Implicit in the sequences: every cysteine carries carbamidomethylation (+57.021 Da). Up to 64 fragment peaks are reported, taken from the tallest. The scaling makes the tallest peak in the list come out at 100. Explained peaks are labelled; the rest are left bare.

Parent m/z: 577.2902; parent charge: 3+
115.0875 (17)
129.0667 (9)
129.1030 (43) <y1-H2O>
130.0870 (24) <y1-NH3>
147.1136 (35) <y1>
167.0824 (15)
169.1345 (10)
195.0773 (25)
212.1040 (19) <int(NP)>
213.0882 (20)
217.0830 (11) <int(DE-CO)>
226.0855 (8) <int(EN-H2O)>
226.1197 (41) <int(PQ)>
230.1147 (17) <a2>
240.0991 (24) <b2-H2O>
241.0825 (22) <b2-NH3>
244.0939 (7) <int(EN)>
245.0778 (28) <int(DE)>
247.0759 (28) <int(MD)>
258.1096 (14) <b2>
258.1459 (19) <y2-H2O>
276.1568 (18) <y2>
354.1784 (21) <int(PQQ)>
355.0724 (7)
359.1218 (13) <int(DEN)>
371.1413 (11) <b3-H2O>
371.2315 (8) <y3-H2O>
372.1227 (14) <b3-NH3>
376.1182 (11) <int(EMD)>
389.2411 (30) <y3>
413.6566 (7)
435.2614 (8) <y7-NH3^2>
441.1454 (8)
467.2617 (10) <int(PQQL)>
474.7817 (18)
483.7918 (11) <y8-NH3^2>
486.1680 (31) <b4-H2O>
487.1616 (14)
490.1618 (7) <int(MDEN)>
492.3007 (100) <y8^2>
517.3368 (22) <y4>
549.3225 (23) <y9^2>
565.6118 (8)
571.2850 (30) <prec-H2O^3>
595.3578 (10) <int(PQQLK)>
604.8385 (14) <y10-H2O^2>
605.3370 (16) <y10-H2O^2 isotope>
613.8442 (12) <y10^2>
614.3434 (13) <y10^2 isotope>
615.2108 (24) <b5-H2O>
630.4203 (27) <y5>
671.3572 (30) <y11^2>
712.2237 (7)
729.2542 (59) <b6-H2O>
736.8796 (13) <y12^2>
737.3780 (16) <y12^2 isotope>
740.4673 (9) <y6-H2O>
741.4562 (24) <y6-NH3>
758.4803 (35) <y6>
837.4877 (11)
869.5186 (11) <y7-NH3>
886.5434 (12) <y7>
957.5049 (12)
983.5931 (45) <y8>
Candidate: QEMDENPQQLKLEK 0.99
Matched intensity: 85%; Residues the ladder does not order: Q1-E2

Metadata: Source organism: Homo sapiens. enzyme=trypsin. Ion dissociation was performed by HCD.